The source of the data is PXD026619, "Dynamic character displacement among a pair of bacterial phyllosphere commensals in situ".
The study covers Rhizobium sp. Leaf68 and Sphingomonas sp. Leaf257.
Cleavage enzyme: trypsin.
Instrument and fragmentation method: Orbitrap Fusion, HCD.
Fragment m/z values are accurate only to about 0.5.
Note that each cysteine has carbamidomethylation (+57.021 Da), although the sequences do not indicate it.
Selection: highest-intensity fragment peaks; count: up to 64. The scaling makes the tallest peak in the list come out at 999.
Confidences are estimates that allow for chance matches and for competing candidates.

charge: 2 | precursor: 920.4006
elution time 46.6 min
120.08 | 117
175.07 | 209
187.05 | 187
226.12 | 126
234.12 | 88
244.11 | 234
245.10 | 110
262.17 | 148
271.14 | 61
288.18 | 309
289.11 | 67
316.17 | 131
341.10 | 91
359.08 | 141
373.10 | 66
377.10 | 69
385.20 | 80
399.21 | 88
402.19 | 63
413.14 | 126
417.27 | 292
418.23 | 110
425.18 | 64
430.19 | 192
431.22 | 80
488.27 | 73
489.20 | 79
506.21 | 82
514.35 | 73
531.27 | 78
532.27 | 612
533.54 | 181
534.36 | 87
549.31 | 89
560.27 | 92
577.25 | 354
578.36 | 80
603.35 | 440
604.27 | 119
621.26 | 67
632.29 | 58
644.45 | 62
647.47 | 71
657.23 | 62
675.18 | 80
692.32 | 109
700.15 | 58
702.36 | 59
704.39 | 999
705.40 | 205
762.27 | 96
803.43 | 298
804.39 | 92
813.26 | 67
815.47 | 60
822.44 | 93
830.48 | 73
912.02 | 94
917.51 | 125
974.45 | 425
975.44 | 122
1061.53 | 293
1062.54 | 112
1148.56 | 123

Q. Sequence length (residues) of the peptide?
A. The peptide is 17 residues long.

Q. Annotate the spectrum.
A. 175.07 -> y1 | 417.27 -> y3 | 532.27 -> y4 | 603.35 -> y5 | 704.39 -> y6 | 803.43 -> y7 | 917.51 -> y8 | 974.45 -> y9 | 1061.53 -> y10 | 531.27 -> y10^2+ | 1148.56 -> y11 | 632.29 -> y12^2+ | 187.05 -> b2 | 316.17 -> b3 | 430.19 -> b4 | 577.25 -> b5 | 692.32 -> b6 | 271.14 -> y2-17 | 399.21 -> y3-18 | 514.35 -> y4-18 | 413.14 -> b4-17 | 560.27 -> b5-17 | 675.18 -> b6-17 | 762.27 -> b7-17 | 402.19 -> a4 | 549.31 -> a5 | 288.18 -> y2 or a3 | 120.08 -> imm F | 418.23 -> y3 isotope | 578.36 -> b5 isotope | 604.27 -> y5 isotope | 705.40 -> y6 isotope | 804.39 -> y7 isotope | 975.44 -> y9 isotope | 1062.54 -> y10 isotope

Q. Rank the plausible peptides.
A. ADENFDSSGNVTADELR, 0.99

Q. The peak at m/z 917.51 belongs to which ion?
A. m/z 917.51 is assigned as y8, that is, the last 8 residues (NVTADELR), charge 1+.

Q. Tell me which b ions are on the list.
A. b2, b3, b4, b5 and b6.

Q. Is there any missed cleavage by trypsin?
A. Missed sites: 0.

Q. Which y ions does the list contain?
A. y1, y3, y4, y5, y6, y7, y8, y9, y10, y11 and y12.